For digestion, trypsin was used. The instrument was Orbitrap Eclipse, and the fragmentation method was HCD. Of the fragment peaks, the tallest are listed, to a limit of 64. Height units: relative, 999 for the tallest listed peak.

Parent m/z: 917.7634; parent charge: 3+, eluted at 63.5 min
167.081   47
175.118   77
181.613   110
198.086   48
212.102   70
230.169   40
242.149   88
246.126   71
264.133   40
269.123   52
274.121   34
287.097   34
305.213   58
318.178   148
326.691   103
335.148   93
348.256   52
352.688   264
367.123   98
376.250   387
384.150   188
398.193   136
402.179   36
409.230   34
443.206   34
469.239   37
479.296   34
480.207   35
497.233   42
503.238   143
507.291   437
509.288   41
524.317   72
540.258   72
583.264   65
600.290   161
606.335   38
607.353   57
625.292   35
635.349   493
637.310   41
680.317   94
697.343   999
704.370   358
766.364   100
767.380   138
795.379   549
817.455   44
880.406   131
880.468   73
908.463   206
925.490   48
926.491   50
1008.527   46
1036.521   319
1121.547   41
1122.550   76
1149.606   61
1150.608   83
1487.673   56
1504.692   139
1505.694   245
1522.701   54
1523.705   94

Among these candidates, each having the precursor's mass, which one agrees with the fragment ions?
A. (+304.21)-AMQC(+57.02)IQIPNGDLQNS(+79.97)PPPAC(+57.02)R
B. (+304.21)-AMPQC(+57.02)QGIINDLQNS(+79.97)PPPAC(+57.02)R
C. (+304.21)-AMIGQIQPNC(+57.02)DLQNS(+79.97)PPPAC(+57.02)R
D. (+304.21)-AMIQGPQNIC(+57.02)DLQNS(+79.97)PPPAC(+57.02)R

Candidate A, (+304.21)-AMQC(+57.02)IQIPNGDLQNS(+79.97)PPPAC(+57.02)R. Compare the matched b and y ions: 12 for A, 7 for B, 7 for C and 7 for D.

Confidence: 99%
Peak annotations:
mz,ion
175.118,y1
212.102,internal-PN
242.149,internal-IQ
246.126,internal-C(+57.02)I-CO
269.123,internal-PNG
274.121,internal-C(+57.02)I
287.097,internal-NGD
305.213,intact tag
335.148,y2
348.256,a1
376.250,b1
384.150,internal-PNGD
402.179,internal-QC(+57.02)I
479.296,a2
497.233,internal-PNGDL
503.238,y4
507.291,b2
583.264,y5-NH3
600.290,y5
607.353,a3
625.292,internal-PNGDLQ
635.349,b3
680.317,y6-NH3
697.343,y6
766.364,y7-H3PO4
767.380,a4
795.379,b4
880.406,y8-H3PO4
880.468,a5
908.463,b5
1008.527,a6
1036.521,b6
1121.547,y10-H3PO4
1149.606,b7
1150.608,b7 13C
1504.692,y14-H3PO4
1505.694,y14-H3PO4 13C